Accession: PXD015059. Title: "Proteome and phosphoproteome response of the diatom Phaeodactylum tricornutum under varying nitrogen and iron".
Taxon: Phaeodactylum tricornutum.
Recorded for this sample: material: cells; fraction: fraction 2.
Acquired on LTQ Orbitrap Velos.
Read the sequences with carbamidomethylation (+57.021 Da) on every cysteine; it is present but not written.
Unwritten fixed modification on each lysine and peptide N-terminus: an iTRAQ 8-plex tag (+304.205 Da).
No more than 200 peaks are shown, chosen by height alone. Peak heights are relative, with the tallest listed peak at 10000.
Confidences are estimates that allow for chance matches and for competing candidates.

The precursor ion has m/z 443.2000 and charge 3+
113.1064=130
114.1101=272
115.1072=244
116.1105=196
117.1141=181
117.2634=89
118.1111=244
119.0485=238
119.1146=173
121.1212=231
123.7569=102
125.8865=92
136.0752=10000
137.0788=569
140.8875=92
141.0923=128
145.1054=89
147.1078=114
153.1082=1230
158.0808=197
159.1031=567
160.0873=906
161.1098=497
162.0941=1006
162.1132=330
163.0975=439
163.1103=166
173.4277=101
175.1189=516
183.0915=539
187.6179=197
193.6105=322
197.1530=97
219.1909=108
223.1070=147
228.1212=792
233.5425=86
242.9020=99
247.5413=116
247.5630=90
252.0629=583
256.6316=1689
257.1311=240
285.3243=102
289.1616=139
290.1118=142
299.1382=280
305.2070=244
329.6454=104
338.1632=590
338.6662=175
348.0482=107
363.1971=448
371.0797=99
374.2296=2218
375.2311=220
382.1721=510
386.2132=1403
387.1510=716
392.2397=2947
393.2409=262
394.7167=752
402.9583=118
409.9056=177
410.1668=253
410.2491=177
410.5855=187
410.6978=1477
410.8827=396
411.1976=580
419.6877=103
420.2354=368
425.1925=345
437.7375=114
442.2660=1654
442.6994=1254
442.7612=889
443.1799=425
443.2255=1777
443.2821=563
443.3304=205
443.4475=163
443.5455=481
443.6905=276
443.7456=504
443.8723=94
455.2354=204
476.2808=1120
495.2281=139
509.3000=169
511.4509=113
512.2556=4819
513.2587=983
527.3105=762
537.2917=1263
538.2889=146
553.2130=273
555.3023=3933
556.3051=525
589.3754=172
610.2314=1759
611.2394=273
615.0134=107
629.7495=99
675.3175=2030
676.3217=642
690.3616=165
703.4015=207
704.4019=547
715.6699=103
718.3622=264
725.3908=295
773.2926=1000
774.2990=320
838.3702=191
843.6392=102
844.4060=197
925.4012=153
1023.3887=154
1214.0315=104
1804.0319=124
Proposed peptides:
  SYYGS(ph)PNR	90%
PTMs: phosphorylation on S5
Molecular formula: C48[13C]7H83N15[15N]O20P
Theoretical neutral mass: 1326.5912 Da
Precursor mass error: -9.8 ppm
Order not fixed by the main ion series: none
Explained peaks:
- tag reporter, 113.1064
- tag reporter, 114.1101
- tag reporter, 115.1072
- tag reporter, 116.1105
- tag reporter, 117.1141
- tag reporter, 118.1111
- tag reporter, 119.1146
- tag reporter, 121.1212
- imm(Y), 136.0752
- imm(Y) isotope, 137.0788
- y1, 175.1189
- y3++, 193.6105
- y4-H3PO4++, 228.1212
- y5-H3PO4++, 256.6316
- y5-H3PO4++ isotope, 257.1311
- y2, 289.1616
- intact tag, 305.2070
- y6-H3PO4++, 338.1632
- y6-H3PO4++ isotope, 338.6662
- y3, 386.2132
- y6++, 387.1510
- b1, 392.2397
- b1 isotope, 393.2409
- y7-H3PO4++, 419.6877
- y4-H3PO4, 455.2354
- y5-H3PO4, 512.2556
- y5-H3PO4 isotope, 513.2587
- a2, 527.3105
- b2-H2O, 537.2917
- b2-H2O isotope, 538.2889
- y4, 553.2130
- b2, 555.3023
- b2 isotope, 556.3051
- y5, 610.2314
- y5 isotope, 611.2394
- y6-H3PO4, 675.3175
- y6-H3PO4 isotope, 676.3217
- a3, 690.3616
- b3, 718.3622
- y6, 773.2926
- y6 isotope, 774.2990
- y7-H3PO4, 838.3702
- b5-H3PO4, 844.4060